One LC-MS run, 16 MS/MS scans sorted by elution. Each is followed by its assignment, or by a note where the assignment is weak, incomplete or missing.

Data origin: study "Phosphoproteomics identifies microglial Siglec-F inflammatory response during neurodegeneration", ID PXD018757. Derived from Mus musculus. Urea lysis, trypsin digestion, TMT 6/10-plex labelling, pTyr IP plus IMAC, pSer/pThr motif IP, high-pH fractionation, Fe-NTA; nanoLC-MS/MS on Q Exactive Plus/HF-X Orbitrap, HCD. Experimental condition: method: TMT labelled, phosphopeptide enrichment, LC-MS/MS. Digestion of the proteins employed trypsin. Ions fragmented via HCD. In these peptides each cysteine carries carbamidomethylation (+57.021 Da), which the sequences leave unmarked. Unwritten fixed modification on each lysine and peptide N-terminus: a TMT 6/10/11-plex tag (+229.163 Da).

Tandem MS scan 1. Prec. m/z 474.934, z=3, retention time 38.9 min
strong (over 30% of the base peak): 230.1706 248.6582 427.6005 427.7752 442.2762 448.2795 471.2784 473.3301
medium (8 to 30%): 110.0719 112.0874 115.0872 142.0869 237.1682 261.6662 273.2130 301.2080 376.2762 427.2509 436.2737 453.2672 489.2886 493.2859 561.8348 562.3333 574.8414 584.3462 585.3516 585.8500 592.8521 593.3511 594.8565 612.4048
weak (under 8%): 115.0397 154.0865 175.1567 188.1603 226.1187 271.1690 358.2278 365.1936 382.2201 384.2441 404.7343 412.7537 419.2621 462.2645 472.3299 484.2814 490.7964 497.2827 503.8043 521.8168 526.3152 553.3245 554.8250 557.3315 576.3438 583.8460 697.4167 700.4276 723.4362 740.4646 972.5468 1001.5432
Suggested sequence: ATS[Phospho]PQRPK
Probability: 70%
Alternative assignments: AT[Phospho]SPQRPK 25%
The peaks do not settle the modification site.
Protein's organism: Mus musculus | Precursor neutral mass: 1421.780 Da
Ion assignments under the best match: 112.0874 -> imm R-NH3, 230.1706 -> cleaved tag, 237.1682 -> y2(2+), 273.2130 -> a1, 301.2080 -> b1, 376.2762 -> y1, 382.2201 -> int. PQR, 384.2441 -> b2-H2O, 419.2621 -> y5-NH3(2+), 427.7752 -> y5(2+), 442.2762 -> p-H3PO4(3+), 471.2784 -> b3-H3PO4, 473.3301 -> y2, 612.4048 -> y3-NH3, 740.4646 -> y4-NH3

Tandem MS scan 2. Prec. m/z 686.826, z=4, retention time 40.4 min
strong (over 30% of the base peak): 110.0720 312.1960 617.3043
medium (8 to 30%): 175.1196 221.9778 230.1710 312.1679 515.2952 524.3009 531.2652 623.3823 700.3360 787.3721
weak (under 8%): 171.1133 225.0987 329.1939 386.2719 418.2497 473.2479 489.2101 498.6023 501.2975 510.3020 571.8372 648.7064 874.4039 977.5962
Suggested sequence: RAPS[Phospho]PTAHLHSGSPTSSM[Oxidation]GSGSPGR
Probability: 90%
Calculated monoisotopic mass: 2743.2700 Da | Bonds covered: 5 of 24 | Protein's organism: Mus musculus | Precursor neutral mass: 2743.275 Da
Ion assignments: 110.0720 -> imm H, 175.1196 -> y1, 225.0987 -> int. HS, 230.1710 -> cleaved tag, 312.1679 -> y3-NH3, 312.1960 -> b4-H3PO4(2+), 329.1939 -> y3, 386.2719 -> b1, 473.2479 -> y5, 515.2952 -> b8-H3PO4(2+), 571.8372 -> b9-H3PO4(2+), 617.3043 -> y7, 623.3823 -> b4-H3PO4, 700.3360 -> y8-CH4SO, 787.3721 -> y9-CH4SO, 874.4039 -> y10-CH4SO

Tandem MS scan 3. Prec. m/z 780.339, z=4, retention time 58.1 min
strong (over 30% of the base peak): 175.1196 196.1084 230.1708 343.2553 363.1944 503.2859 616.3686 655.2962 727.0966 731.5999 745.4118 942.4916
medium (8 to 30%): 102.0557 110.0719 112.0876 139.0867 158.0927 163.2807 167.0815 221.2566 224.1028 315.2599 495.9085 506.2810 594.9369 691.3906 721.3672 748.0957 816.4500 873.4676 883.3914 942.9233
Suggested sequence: ICLEAGS[Phospho]PTGSGDQS[Phospho]SRGEDAEGHRR
Probability: 25%
Alternative assignments: ICLEAGS[Phospho]PTGS[Phospho]GDQSSRGEDAEGHRR 20%; ICLEAGS[Phospho]PTGSGDQSS[Phospho]RGEDAEGHRR 20%; ICLEAGS[Phospho]PT[Phospho]GSGDQSSRGEDAEGHRR 15%
The peaks do not settle the modification site.
Protein's organism: Mus musculus | Precursor neutral mass: 3117.327 Da
Ion assignments under the best match: 102.0557 -> imm E, 110.0719 -> imm H, 112.0876 -> imm R-NH3, 158.0927 -> y1-NH3, 175.1196 -> y1, 230.1708 -> cleaved tag, 315.2599 -> a1, 343.2553 -> b1, 363.1944 -> y6(2+), 503.2859 -> b2, 616.3686 -> b3, 745.4118 -> b4, 816.4500 -> b5, 873.4676 -> b6, 942.4916 -> b7-H3PO4

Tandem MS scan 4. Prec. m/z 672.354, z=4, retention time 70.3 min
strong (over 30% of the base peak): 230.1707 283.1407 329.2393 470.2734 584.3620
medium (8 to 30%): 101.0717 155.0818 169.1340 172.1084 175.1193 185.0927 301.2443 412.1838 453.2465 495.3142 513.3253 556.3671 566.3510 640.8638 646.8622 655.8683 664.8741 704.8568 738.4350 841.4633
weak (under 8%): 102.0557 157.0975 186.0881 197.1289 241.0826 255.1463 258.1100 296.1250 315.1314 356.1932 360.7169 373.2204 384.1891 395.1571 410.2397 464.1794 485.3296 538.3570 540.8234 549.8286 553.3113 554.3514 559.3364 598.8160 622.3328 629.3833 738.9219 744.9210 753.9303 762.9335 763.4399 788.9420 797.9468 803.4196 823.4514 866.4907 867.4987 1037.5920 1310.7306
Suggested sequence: VPSAPGQESPVPDTKST[Phospho]PPTR
Probability: 75%
Alternative assignments: VPSAPGQESPVPDTKS[Phospho]TPPTR 15%; VPSAPGQESPVPDT[Phospho]KSTPPTR 10%
The peaks do not settle the modification site.
Protein's organism: Mus musculus | Precursor neutral mass: 2685.387 Da
Ion assignments under the best match: 101.0717 -> imm Q, 102.0557 -> imm E, 155.0818 -> int. PG, 157.0975 -> int. PS-CO, 169.1340 -> int. PV-CO, 175.1193 -> y1, 185.0927 -> int. PS, 186.0881 -> int. GQ, 197.1289 -> int. PV, 230.1707 -> cleaved tag, 258.1100 -> int. QE, 283.1407 -> int. PGQ, 301.2443 -> a1, 315.1314 -> int. GQE, 329.2393 -> b1, 356.1932 -> y3-NH3, 373.2204 -> y3, 412.1838 -> int. PGQE, 453.2465 -> y4-NH3, 470.2734 -> y4, 485.3296 -> a3, 495.3142 -> b3-H2O, 513.3253 -> b3, 549.8286 -> y8-H3PO4(2+), 553.3113 -> y5-H3PO4, 556.3671 -> a4, 566.3510 -> b4-H2O, 584.3620 -> b4, 598.8160 -> y8(2+), 655.8683 -> y10-H3PO4(2+), 704.8568 -> y10(2+), 738.4350 -> b6, 753.9303 -> y12-H3PO4(2+), 866.4907 -> b7, 1310.7306 -> y10-H3PO4

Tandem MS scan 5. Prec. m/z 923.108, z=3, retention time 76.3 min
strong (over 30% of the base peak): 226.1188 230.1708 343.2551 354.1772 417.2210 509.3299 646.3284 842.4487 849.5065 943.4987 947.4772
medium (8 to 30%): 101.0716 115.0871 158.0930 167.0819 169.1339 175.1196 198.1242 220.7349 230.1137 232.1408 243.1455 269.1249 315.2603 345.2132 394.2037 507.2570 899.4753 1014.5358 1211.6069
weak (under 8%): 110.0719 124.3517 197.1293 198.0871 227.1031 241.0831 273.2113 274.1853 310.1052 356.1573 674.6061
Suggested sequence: LPS[Phospho]PTAAPQQSAS[Phospho]QATPVTQGQGR
Probability: 65%
Alternative assignments: LPS[Phospho]PTAAPQQS[Phospho]ASQATPVTQGQGR 20%
The peaks do not settle the modification site.
Protein's organism: Mus musculus | Precursor neutral mass: 2766.302 Da
Ion assignments under the best match: 101.0716 -> imm Q, 158.0930 -> y1-NH3, 169.1339 -> int. PV-CO, 175.1196 -> y1, 197.1293 -> int. PV, 198.1242 -> int. PQ-CO, 226.1188 -> int. PQ, 230.1137 -> int. TQ, 230.1708 -> cleaved tag, 232.1408 -> y2, 315.2603 -> a1, 343.2551 -> b1, 354.1772 -> int. PQQ, 417.2210 -> y4, 509.3299 -> b3-H3PO4, 646.3284 -> y6, 842.4487 -> y8, 849.5065 -> b7-H3PO4, 943.4987 -> y9, 947.4772 -> b7, 1014.5358 -> y10, 1211.6069 -> y12-H3PO4

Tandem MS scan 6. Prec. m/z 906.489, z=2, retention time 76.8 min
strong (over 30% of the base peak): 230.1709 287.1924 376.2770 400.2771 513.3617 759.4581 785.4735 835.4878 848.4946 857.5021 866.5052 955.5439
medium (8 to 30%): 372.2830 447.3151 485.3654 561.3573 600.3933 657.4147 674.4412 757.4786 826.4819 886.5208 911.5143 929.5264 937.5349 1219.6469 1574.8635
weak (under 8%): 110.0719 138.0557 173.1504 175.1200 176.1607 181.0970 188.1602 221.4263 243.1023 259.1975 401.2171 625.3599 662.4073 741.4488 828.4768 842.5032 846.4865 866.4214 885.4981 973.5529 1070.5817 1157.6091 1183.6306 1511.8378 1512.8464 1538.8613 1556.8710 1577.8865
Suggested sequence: GLLSGQTS[Phospho]PTNAK
Probability: 98%
Calculated monoisotopic mass: 1810.9596 Da | Bonds covered: 12 of 12 | Protein's organism: Mus musculus | Precursor neutral mass: 1810.963 Da
Ion assignments: 230.1709 -> cleaved tag, 259.1975 -> a1, 287.1924 -> b1, 372.2830 -> a2, 376.2770 -> y1, 400.2771 -> b2, 447.3151 -> y2, 485.3654 -> a3, 513.3617 -> b3, 561.3573 -> y3, 600.3933 -> b4, 657.4147 -> b5, 662.4073 -> y4, 741.4488 -> y5-H2O, 757.4786 -> a6, 759.4581 -> y5, 785.4735 -> b6, 828.4768 -> y6-H3PO4, 857.5021 -> p-H3PO4(2+), 886.5208 -> b7, 929.5264 -> y7-H3PO4, 955.5439 -> b8-H3PO4

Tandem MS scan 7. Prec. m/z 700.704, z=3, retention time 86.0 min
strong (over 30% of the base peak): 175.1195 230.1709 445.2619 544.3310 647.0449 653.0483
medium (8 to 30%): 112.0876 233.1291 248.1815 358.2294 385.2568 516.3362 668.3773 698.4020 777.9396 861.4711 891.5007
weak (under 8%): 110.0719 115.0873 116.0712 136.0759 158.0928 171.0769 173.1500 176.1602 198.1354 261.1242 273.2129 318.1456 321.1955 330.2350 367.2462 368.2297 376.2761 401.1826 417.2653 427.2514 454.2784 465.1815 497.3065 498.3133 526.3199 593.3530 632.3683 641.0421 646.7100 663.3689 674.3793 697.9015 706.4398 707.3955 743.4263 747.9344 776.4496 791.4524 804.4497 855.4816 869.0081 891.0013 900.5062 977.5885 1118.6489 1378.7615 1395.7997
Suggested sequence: QSVPYGM[Oxidation]ATVIRS[Phospho]PLR
Probability: 98%
Calculated monoisotopic mass: 2099.0802 Da | Bonds covered: 7 of 15 | Protein's organism: Mus musculus | Precursor neutral mass: 2099.090 Da
Ion assignments: 112.0876 -> imm R-NH3, 136.0759 -> imm Y, 158.0928 -> y1-NH3, 175.1195 -> y1, 230.1709 -> cleaved tag, 318.1456 -> int. PYG, 330.2350 -> a1, 358.2294 -> b1, 367.2462 -> y3-H2O, 368.2297 -> y3-NH3, 385.2568 -> y3, 417.2653 -> a2, 427.2514 -> b2-H2O, 445.2619 -> b2, 454.2784 -> y4-H3PO4, 465.1815 -> int. PYGM[Oxidation], 516.3362 -> a3, 526.3199 -> b3-H2O, 544.3310 -> b3, 776.4496 -> a5, 804.4497 -> b5, 861.4711 -> b6

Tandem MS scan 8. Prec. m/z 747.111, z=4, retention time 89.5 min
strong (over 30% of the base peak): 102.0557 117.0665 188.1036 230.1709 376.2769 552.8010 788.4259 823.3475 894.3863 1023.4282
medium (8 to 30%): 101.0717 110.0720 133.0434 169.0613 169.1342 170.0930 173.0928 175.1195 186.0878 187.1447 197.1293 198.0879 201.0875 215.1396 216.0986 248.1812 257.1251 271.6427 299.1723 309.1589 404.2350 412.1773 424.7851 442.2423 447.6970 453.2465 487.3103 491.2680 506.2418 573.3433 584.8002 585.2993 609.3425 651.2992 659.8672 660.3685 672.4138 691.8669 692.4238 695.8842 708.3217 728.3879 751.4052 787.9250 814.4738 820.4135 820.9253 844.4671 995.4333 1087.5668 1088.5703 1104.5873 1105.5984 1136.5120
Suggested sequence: SSSCGDAELLGQATLPVGS[Phospho]PSRPM[Oxidation]SR
Probability: 65%
Alternative assignments: SSSCGDAELLGQATLPVGSPS[Phospho]RPM[Oxidation]SR 20%
The peaks do not settle the modification site.
Protein's organism: Mus musculus | Precursor neutral mass: 2984.415 Da
Ion assignments under the best match: 101.0717 -> imm Q, 102.0557 -> imm E, 133.0434 -> imm C(cam), 175.1195 -> y1, 230.1709 -> cleaved tag, 257.1251 -> int. GQA, 299.1723 -> int. LGQ, 404.2350 -> b2, 442.2423 -> y4-CH4SO, 491.2680 -> b3, 506.2418 -> y4, 584.8002 -> y11-H3PO4(2+), 585.2993 -> y11-H3PO4(2+) iso1, 651.2992 -> b4, 691.8669 -> y13-H3PO4(2+), 708.3217 -> b5, 823.3475 -> b6, 894.3863 -> b7, 995.4333 -> a8, 1023.4282 -> b8, 1136.5120 -> b9

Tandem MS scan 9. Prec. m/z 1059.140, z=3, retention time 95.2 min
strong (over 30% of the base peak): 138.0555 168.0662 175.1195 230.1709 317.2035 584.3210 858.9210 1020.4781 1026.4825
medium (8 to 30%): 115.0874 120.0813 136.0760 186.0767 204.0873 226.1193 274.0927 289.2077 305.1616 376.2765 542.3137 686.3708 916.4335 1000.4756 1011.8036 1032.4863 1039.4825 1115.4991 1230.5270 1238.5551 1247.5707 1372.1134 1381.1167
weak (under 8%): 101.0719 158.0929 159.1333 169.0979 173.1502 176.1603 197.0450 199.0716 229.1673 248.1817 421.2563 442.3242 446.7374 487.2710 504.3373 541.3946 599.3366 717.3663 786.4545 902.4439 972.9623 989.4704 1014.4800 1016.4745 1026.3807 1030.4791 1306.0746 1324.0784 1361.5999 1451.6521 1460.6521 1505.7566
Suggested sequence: SPQGSSESTS[Phospho]SDKEDDEATDYVFR
Probability: 30%
Alternative assignments: SPQGSSESTSS[Phospho]DKEDDEATDYVFR 30%; SPQGSSEST[Phospho]SSDKEDDEATDYVFR 25%; SPQGSSES[Phospho]TSSDKEDDEATDYVFR 5%
The peaks do not settle the modification site.
Protein's organism: Mus musculus | Precursor neutral mass: 3174.398 Da
Ion assignments under the best match: 101.0719 -> imm Q, 120.0813 -> imm F, 136.0760 -> imm Y, 158.0929 -> y1-NH3, 175.1195 -> y1, 226.1193 -> int. PQ, 230.1709 -> cleaved tag, 289.2077 -> a1, 305.1616 -> y2-NH3, 317.2035 -> b1, 421.2563 -> y3, 542.3137 -> b3, 584.3210 -> y4, 599.3366 -> b4, 686.3708 -> b5, 717.3663 -> int. DKED, 858.9210 -> y12(2+), 902.4439 -> b7, 916.4335 -> y13(2+), 989.4704 -> b8, 1000.4756 -> y8, 1026.4825 -> p-H3PO4(3+), 1039.4825 -> b16-H3PO4(2+), 1115.4991 -> y9, 1230.5270 -> y10, 1247.5707 -> b20-H3PO4(2+), 1361.5999 -> b12-H3PO4, 1381.1167 -> y23-H3PO4(2+)

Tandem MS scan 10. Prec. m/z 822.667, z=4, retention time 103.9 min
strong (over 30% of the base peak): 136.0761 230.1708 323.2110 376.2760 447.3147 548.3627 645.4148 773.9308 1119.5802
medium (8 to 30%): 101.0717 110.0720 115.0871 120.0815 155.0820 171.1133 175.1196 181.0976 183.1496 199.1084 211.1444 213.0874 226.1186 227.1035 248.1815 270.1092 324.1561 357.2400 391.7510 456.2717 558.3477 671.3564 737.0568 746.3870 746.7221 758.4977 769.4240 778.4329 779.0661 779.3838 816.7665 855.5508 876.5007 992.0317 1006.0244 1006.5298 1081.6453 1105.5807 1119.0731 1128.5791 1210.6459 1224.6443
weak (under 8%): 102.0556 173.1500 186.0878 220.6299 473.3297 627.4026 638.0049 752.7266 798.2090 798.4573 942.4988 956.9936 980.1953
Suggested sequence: KGS[Phospho]S[Phospho]EESVDEDRGLVPEPLPTAK
Probability: 40%
Alternative assignments: KGS[Phospho]SEES[Phospho]VDEDRGLVPEPLPTAK 40%; KGSS[Phospho]EES[Phospho]VDEDRGLVPEPLPTAK 5%
The peaks do not settle the modification site.
Protein's organism: Mus musculus | Precursor neutral mass: 3286.639 Da
Ion assignments under the best match: 102.0556 -> imm E, 230.1708 -> cleaved tag, 323.2110 -> y4(2+), 324.1561 -> int. PEP, 357.2400 -> b3-H3PO4(2+), 376.2760 -> y1, 447.3147 -> y2, 548.3627 -> y3, 627.4026 -> y4-H2O, 645.4148 -> y4, 758.4977 -> y5, 855.5508 -> y6, 1081.6453 -> y8

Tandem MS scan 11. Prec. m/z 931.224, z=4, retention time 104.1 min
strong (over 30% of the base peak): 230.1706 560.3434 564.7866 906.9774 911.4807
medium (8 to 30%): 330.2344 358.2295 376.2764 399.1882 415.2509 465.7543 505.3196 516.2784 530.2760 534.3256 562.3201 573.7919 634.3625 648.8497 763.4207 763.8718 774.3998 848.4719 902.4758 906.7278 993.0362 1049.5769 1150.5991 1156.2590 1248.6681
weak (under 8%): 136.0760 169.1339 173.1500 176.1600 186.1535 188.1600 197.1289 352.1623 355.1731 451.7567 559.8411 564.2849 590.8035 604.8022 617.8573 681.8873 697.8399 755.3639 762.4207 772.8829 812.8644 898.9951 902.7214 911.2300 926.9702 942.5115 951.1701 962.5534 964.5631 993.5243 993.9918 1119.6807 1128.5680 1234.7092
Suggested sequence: QGFPDRES[Phospho]PVSDLTSTGLYQDKQEEK
Probability: 98%
Calculated monoisotopic mass: 3720.8493 Da | Bonds covered: 21 of 25 | Protein's organism: Mus musculus | Precursor neutral mass: 3720.867 Da
Ion assignments: 136.0760 -> imm Y, 169.1339 -> int. PV-CO, 197.1289 -> int. PV, 230.1706 -> cleaved tag, 330.2344 -> a1, 358.2295 -> b1, 376.2764 -> y1, 399.1882 -> int. PVSD, 415.2509 -> b2, 465.7543 -> b6(2+), 505.3196 -> y2, 530.2760 -> b7(2+), 534.3256 -> a3, 560.3434 -> y5(2+), 562.3201 -> b3, 564.7866 -> b8-H3PO4(2+), 617.8573 -> y6(2+), 634.3625 -> y3, 681.8873 -> y7(2+), 762.4207 -> y4, 763.4207 -> y8(2+), 763.8718 -> b12-H3PO4(2+), 774.3998 -> b5, 812.8644 -> b12(2+), 848.4719 -> y10(2+), 898.9951 -> y11(2+), 906.7278 -> p-H3PO4(4+), 926.9702 -> p-NH3(4+), 942.5115 -> y12(2+), 993.0362 -> y13(2+), 1049.5769 -> y14(2+), 1119.6807 -> y5, 1128.5680 -> b8-H3PO4, 1150.5991 -> y16(2+), 1234.7092 -> y6, 1248.6681 -> y18(2+)

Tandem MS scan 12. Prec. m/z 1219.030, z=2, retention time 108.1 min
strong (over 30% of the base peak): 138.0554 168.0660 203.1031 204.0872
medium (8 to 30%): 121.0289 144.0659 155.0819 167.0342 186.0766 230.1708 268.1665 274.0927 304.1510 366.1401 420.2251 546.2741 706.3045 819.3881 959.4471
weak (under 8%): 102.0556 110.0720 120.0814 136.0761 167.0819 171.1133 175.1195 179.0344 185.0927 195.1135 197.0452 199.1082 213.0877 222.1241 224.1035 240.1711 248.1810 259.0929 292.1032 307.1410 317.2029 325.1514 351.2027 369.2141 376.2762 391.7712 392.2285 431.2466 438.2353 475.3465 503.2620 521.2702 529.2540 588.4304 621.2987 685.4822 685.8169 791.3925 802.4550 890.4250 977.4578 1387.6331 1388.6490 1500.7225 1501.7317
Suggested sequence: SNDCLAS[Phospho]PTTELTS[Phospho]PGLTPS
Probability: 35%
Alternative assignments: SNDCLASPT[Phospho]TELTS[Phospho]PGLTPS 25%; SNDCLASPTT[Phospho]ELTS[Phospho]PGLTPS 20%; SNDCLASPTTELT[Phospho]S[Phospho]PGLTPS 5%
The peaks do not settle the modification site.
Protein's organism: Mus musculus | Precursor neutral mass: 2436.045 Da
Ion assignments under the best match: 102.0556 -> imm E, 185.0927 -> y2-H2O, 203.1031 -> y2, 230.1708 -> cleaved tag, 268.1665 -> int. PGL, 304.1510 -> y3, 317.2029 -> b1, 369.2141 -> int. PGLT, 431.2466 -> b2, 546.2741 -> b3, 706.3045 -> b4, 791.3925 -> a5, 819.3881 -> b5, 890.4250 -> b6, 959.4471 -> b7-H3PO4, 1387.6331 -> b11-H3PO4, 1500.7225 -> b12-H3PO4, 1501.7317 -> b12-H3PO4 iso1

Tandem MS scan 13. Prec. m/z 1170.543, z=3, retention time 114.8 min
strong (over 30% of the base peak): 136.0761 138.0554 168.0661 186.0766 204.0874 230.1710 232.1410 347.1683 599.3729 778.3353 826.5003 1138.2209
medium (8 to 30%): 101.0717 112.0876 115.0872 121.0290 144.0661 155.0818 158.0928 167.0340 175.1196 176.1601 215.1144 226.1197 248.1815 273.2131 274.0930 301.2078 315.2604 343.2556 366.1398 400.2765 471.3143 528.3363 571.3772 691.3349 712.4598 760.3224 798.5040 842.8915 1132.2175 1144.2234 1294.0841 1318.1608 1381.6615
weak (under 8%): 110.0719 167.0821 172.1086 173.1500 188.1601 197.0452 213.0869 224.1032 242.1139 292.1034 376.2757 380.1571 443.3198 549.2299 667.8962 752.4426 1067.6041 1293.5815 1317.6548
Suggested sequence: LGAGALNPGSYAS[Phospho]LEDTSDKMDGTASDDGR
Probability: 65%
Alternative assignments: LGAGALNPGS[Phospho]YASLEDTSDKMDGTASDDGR 20%; LGAGALNPGSY[Phospho]ASLEDTSDKMDGTASDDGR 5%
The peaks do not settle the modification site.
Protein's organism: Mus musculus | Precursor neutral mass: 3508.607 Da
Ion assignments under the best match: 112.0876 -> imm R-NH3, 136.0761 -> imm Y, 155.0818 -> int. PG, 158.0928 -> y1-NH3, 175.1196 -> y1, 215.1144 -> y2-NH3, 224.1032 -> int. PGS-H2O, 230.1710 -> cleaved tag, 232.1410 -> y2, 242.1139 -> int. PGS, 315.2604 -> a1, 343.2556 -> b1, 347.1683 -> y3, 400.2765 -> b2, 443.3198 -> a3, 471.3143 -> b3, 528.3363 -> b4, 549.2299 -> y5, 571.3772 -> a5, 599.3729 -> b5, 691.3349 -> y11(2+), 712.4598 -> b6, 760.3224 -> y8-H2O, 778.3353 -> y8, 798.5040 -> a7, 826.5003 -> b7, 842.8915 -> y14(2+), 1067.6041 -> b10, 1293.5815 -> y23-H3PO4(2+), 1317.6548 -> b22-H3PO4(2+), 1318.1608 -> b22-H3PO4(2+) iso1, 1381.6615 -> y11

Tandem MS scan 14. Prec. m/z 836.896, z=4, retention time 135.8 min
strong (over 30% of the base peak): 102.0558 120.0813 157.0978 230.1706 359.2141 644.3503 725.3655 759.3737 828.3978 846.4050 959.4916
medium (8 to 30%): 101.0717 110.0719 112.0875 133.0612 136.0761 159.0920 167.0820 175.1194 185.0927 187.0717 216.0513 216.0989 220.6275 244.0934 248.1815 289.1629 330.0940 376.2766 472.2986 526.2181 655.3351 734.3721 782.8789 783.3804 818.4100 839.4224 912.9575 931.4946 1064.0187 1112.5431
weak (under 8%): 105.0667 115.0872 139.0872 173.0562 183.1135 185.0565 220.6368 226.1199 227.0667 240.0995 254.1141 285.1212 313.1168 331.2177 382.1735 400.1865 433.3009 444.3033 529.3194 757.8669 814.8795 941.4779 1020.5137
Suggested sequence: ELGDDSLPSSQFLDGM[Oxidation]NYLRYS[Phospho]LEGGR
Probability: 60%
Alternative assignments: ELGDDSLPSSQFLDGM[Oxidation]NYLRY[Phospho]SLEGGR 10%; ELGDDSLPSSQFLDGM[Oxidation]NY[Phospho]LRYSLEGGR 5%; ELGDDSLPS[Phospho]SQFLDGM[Oxidation]NYLRYSLEGGR 5%
The peaks do not settle the modification site.
Protein's organism: Mus musculus | Precursor neutral mass: 3343.555 Da
Ion assignments under the best match: 101.0717 -> imm Q, 102.0558 -> imm E, 112.0875 -> imm R-NH3, 120.0813 -> imm F, 136.0761 -> imm Y, 157.0978 -> int. PS-CO, 167.0820 -> int. PS-H2O, 173.0562 -> int. GD, 175.1194 -> y1, 185.0927 -> int. PS, 187.0717 -> int. EG, 216.0989 -> int. SQ, 230.1706 -> cleaved tag, 244.0934 -> int. EGG, 289.1629 -> y3, 331.2177 -> a1, 359.2141 -> b1, 400.1865 -> int. PSSQ, 444.3033 -> a2, 472.2986 -> b2, 529.3194 -> b3, 644.3503 -> b4, 655.3351 -> y11-H3PO4(2+), 759.3737 -> b5, 814.8795 -> y14-H3PO4(2+), 818.4100 -> a6, 828.3978 -> b6-H2O, 846.4050 -> b6, 931.4946 -> a7, 941.4779 -> b7-H2O, 959.4916 -> b7

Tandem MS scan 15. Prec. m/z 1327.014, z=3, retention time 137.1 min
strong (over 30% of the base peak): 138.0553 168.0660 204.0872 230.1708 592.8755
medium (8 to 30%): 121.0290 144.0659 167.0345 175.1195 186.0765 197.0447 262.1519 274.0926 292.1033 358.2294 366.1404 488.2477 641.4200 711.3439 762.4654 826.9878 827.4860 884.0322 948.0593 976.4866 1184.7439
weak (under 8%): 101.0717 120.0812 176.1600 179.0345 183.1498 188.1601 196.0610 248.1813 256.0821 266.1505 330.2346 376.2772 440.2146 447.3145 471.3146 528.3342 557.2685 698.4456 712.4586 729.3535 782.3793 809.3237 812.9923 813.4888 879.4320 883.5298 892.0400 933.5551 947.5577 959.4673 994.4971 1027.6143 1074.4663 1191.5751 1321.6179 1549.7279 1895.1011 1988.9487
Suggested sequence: QLGLAKDPLEEIQPLNDLDESQPPAPGS[Phospho]PESR
Probability: 99%
Calculated monoisotopic mass: 3978.0029 Da | Bonds covered: 15 of 31 | Protein's organism: Mus musculus | Precursor neutral mass: 3978.020 Da
Ion assignments: 101.0717 -> imm Q, 175.1195 -> y1, 230.1708 -> cleaved tag, 262.1519 -> y2, 266.1505 -> int. PPA, 330.2346 -> a1, 358.2294 -> b1, 440.2146 -> int. PLND, 471.3146 -> b2, 488.2477 -> y4, 528.3342 -> b3, 557.2685 -> y5-H3PO4, 592.8755 -> b7(2+), 641.4200 -> b4, 711.3439 -> y7-H3PO4, 712.4586 -> b5, 762.4654 -> b10(2+), 782.3793 -> y8-H3PO4, 809.3237 -> y7, 826.9878 -> b11(2+), 827.4860 -> b11(2+) iso1, 879.4320 -> y9-H3PO4, 883.5298 -> b12(2+), 884.0322 -> b12(2+) iso1, 947.5577 -> b13(2+), 948.0593 -> b13(2+) iso1, 976.4866 -> y10-H3PO4, 1074.4663 -> y10, 1184.7439 -> b7, 1191.5751 -> y12-H3PO4

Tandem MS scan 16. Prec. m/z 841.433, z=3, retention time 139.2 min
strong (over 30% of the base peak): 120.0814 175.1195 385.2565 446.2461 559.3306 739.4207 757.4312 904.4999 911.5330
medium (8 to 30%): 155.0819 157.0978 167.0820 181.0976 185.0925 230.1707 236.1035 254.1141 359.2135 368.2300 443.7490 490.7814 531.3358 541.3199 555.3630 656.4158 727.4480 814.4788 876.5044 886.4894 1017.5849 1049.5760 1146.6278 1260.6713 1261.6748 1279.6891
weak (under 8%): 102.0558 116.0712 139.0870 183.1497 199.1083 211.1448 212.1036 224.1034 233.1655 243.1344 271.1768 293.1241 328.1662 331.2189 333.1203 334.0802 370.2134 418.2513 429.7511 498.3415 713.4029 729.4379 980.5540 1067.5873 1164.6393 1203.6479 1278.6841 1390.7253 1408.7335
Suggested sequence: ESLPTFLEGGPSS[Phospho]PSATGLPLR
Probability: 98%
Calculated monoisotopic mass: 2521.2668 Da | Bonds covered: 17 of 21 | Protein's organism: Mus musculus | Precursor neutral mass: 2521.277 Da
Ion assignments: 102.0558 -> imm E, 120.0814 -> imm F, 155.0819 -> int. GP, 157.0978 -> int. PS-CO, 167.0820 -> int. PS-H2O, 175.1195 -> y1, 181.0976 -> int. PT-H2O, 183.1497 -> int. LP-CO, 185.0925 -> int. PS, 199.1083 -> int. PT, 211.1448 -> int. LP, 212.1036 -> int. GGP, 230.1707 -> cleaved tag, 243.1344 -> int. LE, 271.1768 -> y2-NH3, 331.2189 -> a1, 359.2135 -> b1, 368.2300 -> y3-NH3, 385.2565 -> y3, 418.2513 -> a2, 446.2461 -> b2, 490.7814 -> y10-H3PO4(2+), 498.3415 -> y4, 531.3358 -> a3, 541.3199 -> b3-H2O, 555.3630 -> y5, 559.3306 -> b3, 656.4158 -> y6, 727.4480 -> y7, 729.4379 -> a5, 739.4207 -> b5-H2O, 757.4312 -> b5, 814.4788 -> y8, 876.5044 -> a6, 886.4894 -> b6-H2O, 904.4999 -> b6, 911.5330 -> y9, 980.5540 -> y10-H3PO4, 1017.5849 -> b7, 1067.5873 -> y11-H3PO4, 1146.6278 -> b8, 1164.6393 -> y12-H3PO4, 1203.6479 -> b9, 1260.6713 -> b10, 1261.6748 -> b10 iso1, 1278.6841 -> y14-H3PO4, 1279.6891 -> y14-H3PO4 iso1